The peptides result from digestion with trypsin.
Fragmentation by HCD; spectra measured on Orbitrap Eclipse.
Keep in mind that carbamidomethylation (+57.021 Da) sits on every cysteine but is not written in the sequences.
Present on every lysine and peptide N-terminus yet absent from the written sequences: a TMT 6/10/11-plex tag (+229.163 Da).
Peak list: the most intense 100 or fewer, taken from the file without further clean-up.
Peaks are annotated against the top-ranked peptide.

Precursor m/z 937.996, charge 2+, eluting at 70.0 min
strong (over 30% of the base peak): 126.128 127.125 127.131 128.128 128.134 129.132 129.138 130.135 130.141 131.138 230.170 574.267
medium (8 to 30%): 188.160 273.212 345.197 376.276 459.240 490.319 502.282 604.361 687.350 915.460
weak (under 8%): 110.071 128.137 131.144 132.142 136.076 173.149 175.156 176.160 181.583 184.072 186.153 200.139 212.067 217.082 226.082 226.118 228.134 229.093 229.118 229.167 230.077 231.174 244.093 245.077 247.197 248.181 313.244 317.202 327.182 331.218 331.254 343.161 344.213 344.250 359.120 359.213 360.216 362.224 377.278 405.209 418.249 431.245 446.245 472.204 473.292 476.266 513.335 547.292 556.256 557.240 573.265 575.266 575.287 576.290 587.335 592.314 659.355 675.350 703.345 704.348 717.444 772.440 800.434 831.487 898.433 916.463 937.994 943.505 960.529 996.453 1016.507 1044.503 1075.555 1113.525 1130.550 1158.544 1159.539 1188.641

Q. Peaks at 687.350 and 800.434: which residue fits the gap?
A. The spacing of 113.084 matches leucine or isoleucine (L/I), whose residue mass is 113.084.

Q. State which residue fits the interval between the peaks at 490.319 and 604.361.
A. Between the peaks lies a gap of 114.042, matching asparagine (N), for which the residue mass is 114.043.

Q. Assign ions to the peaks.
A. 376.276 y1 +K, 490.319 y2 +N, 604.361 y3 +N, 717.444 y4 +I, 831.487 y5 +N, 960.529 y6 +E, 1075.555 y7 +D, 1188.641 y8 +I, 345.197 b1 +D, 459.240 b2 +N, 574.267 b3 +D, 687.350 b4 +I, 800.434 b5 +I, 915.460 b6 +D, 1044.503 b7 +E, 1158.544 b8 +N, 473.292 y2-NH3, 587.335 y3-NH3, 943.505 y6-NH3, 556.256 b3-H2O, 557.240 b3-NH3, 898.433 b6-NH3, 317.202 a1, 431.245 a2, 659.355 a4, 772.440 a5, 1016.507 a7, 1130.550 a8, 937.994 precursor 2+, 200.139 NI-CO internal, 217.082 DE-CO internal, 226.082 EN-H2O internal, 228.134 NI internal, 229.093 NN internal, 229.118 DI internal, 230.077 ND internal, 244.093 EN internal, 245.077 DE internal, 343.161 NDI internal, 359.120 DEN internal, 472.204 IDEN internal, 230.170 cleaved tag, 126.128 reporter, 127.125 reporter, 127.131 reporter, 128.128 reporter, 128.134 reporter, 128.137 reporter, 129.132 reporter, 129.138 reporter, 130.135 reporter, 130.141 reporter, 131.138 reporter, 131.144 reporter, 132.142 reporter isotope, 231.174 cleaved tag isotope, 377.278 y1 isotope, 575.266 b3 isotope, 916.463 b6 isotope, 1159.539 b8 isotope

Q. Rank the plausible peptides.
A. DNDIIDENINNK, probability 99%

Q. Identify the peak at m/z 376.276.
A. m/z 376.276 is assigned as y1, that is, the last residue (K), charge 1+.

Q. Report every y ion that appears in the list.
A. y1, y2, y3, y4, y5, y6, y7 and y8.